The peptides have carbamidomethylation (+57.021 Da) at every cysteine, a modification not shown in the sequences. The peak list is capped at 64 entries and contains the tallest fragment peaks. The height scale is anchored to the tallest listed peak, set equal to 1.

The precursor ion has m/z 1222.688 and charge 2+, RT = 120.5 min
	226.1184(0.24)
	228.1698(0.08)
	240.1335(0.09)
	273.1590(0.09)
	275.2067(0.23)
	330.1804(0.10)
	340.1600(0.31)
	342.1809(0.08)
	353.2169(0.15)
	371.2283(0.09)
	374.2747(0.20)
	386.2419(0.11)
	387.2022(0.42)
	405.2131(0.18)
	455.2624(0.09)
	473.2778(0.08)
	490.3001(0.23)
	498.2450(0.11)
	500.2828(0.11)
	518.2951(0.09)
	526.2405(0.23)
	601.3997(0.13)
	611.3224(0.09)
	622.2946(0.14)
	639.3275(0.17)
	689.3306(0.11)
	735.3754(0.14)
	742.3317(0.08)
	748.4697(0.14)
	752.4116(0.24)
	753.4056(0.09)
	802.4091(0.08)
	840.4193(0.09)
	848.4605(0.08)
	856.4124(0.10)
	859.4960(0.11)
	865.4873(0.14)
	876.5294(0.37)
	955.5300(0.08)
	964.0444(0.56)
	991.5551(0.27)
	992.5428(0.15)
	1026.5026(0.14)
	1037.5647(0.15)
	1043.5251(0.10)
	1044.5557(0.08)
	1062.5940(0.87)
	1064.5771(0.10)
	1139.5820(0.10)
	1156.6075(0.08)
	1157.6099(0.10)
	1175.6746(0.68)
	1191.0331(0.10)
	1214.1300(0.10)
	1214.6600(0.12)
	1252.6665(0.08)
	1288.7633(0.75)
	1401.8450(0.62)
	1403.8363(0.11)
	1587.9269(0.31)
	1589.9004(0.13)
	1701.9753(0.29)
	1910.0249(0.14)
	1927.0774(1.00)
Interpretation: LGLSFPQNWLLIADQFNIVKK
Confidence in the match: 99%
Close rivals: -
Mods: none
Share of listed intensity explained: 75%
Backbone bonds with an ion: 14 of 20
Measured neutral mass: 2443.361 Da
Peaks accounted for: 275.2067 is y2 | 374.2747 is y3 | 601.3997 is y5 | 748.4697 is y6 | 876.5294 is y7 | 991.5551 is y8 | 1062.5940 is y9 | 1175.6746 is y10 | 1288.7633 is y11 | 1401.8450 is y12 | 1587.9269 is y13 | 1701.9753 is y14 | 1927.0774 is y16 | 964.0444 is y16 2+ | 1037.5647 is y17 2+ | 371.2283 is b4 | 518.2951 is b5 | 1043.5251 is b9 | 1156.6075 is b10 | 859.4960 is y7-NH3 | 955.5300 is y16-NH3 2+ | 353.2169 is b4-H2O | 500.2828 is b5-H2O | 840.4193 is b8-NH3 | 1026.5026 is b9-NH3 | 1139.5820 is b10-NH3 | 1252.6665 is b11-NH3 | 490.3001 is a5 | 226.1184 is internal PQ | 228.1698 is internal VK | 340.1600 is internal PQN | 405.2131 is internal GLSF | 526.2405 is internal PQNW | 639.3275 is internal PQNWL | 752.4116 is internal PQNWLL | 1157.6099 is b10 isotope

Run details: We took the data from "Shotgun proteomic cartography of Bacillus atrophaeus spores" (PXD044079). Sample organism: Bacillus atrophaeus ATCC 9372. Conditions of this sample: strain: ATCC 9372; material: spores; extract: SDS-PAGE single band, trypsin digest. The proteins were cleaved with trypsin. Acquisition instrument: Q Exactive HF.